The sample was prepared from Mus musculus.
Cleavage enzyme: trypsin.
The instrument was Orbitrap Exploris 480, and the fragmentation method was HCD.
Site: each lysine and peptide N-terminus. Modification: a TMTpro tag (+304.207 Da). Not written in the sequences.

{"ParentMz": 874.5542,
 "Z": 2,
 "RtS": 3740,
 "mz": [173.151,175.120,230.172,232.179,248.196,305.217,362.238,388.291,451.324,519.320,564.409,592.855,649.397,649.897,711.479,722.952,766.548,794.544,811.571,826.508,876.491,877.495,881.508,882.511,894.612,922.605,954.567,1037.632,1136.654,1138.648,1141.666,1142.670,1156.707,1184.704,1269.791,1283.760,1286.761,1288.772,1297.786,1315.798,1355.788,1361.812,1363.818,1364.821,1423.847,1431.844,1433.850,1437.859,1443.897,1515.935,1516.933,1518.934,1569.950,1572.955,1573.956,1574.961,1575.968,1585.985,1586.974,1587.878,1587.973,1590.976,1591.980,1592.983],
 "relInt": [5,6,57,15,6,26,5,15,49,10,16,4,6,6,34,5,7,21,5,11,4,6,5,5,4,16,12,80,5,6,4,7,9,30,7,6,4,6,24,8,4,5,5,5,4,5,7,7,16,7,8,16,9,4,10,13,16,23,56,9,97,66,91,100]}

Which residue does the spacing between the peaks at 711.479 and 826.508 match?
A residue mass of 115.027, that of aspartate (D), matches the observed gap of 115.029.

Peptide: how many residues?
Number of residues: 7.

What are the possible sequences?
GKQDFLK
Reliability: confident
Close rivals: none in contention

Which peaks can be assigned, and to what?
- 451.32: y1
- 564.41: y2
- 711.48: y3
- 826.51: y4
- 954.57: y5
- 362.24: b1
- 794.54: b2
- 922.61: b3
- 1037.63: b4
- 519.32: b4^2+
- 1184.70: b5
- 592.86: b5^2+
- 1297.79: b6
- 649.40: b6^2+
- 766.55: a2
- 894.61: a3
- 1156.71: a5
- 1269.79: a6
- 305.22: tag ion
- 649.90: b6^2+ isotope